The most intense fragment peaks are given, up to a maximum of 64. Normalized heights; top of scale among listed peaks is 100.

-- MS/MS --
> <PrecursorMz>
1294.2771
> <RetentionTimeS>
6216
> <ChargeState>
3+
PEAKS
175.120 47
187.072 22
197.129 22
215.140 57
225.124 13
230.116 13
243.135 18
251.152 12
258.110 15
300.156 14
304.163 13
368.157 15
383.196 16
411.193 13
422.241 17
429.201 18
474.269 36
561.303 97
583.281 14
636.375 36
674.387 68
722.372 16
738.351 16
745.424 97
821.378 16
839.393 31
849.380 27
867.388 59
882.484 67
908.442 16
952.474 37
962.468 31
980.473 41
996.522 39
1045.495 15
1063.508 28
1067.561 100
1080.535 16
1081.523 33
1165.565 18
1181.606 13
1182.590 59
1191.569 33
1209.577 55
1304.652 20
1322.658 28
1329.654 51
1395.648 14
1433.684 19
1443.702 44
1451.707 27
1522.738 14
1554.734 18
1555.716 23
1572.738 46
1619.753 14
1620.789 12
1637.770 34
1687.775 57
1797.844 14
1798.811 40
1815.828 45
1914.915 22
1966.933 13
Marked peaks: {"y(1) +R": 175.120, "y(2) +E": 304.163, "y(4) +GL": 474.269, "y(5) +S": 561.303, "y(6) +L": 674.387, "y(7) +A": 745.424, "y(8) +H": 882.484, "y(9) +N": 996.522, "y(10) +A": 1067.561, "y(11) +N(+0.98)": 1182.590, "y(12) +F": 1329.654, "y(13) +N": 1443.702, "y(14) +E": 1572.738, "y(15) +D": 1687.775, "y(16) +Q": 1815.828, "y(17) +V": 1914.915, "b(2) +EI": 243.135, "b(3) +G": 300.156, "b(4) +E": 429.201, "b(8)": 867.388, "b(9) +L": 980.473, "b(10) +T": 1081.523, "b(11) +Q": 1209.577, "b(12) +L": 1322.658, "b(13) +E": 1451.707, "b(14) +A": 1522.738, "b(15) +D": 1637.770, "b(18) +LTD": 1966.933, "y(11)-NH3": 1165.565, "y(14)-H2O": 1554.734, "y(14)-NH3": 1555.716, "y(16)-NH3": 1798.811, "b(2)-H2O": 225.124, "b(4)-H2O": 411.193, "b(8)-H2O": 849.380, "b(9)-H2O": 962.468, "b(10)-H2O": 1063.508, "b(11)-H2O": 1191.569, "b(12)-H2O": 1304.652, "b(13)-H2O": 1433.684, "b(15)-H2O": 1619.753, "a(2)": 215.140, "a(8)": 839.393, "a(9)": 952.474, "internal GE": 187.072, "internal TQ": 230.116, "internal HL": 251.152, "internal GEA": 258.110, "internal TEH": 368.157}
Top hit: EIGEATEHLTQLEADLTDVQDENFN(+0.98)ANHALSGLER
How sure: 0.95
Modifications: deamidation on N25
Formula: C163H254N46O64
Calculated mass: 3879.8035 Da
Precursor mass error: +1.5 ppm
Intensity explained: 87%
Bond coverage: 27 of 34
Protein match: Laminin subunit beta-2 (LAMB2, P55268)
Taxon: Homo sapiens
Residues the ladder does not order: E1-I2, A5-H8, L16-D18, G32-L33

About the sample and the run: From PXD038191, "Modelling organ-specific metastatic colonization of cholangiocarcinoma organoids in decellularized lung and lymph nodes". Organism(s): Homo sapiens. Sample conditions: material: decellularized lung tissue. Digestion protease: trypsin. The instrument was Orbitrap Fusion Lumos, and the fragmentation method was HCD.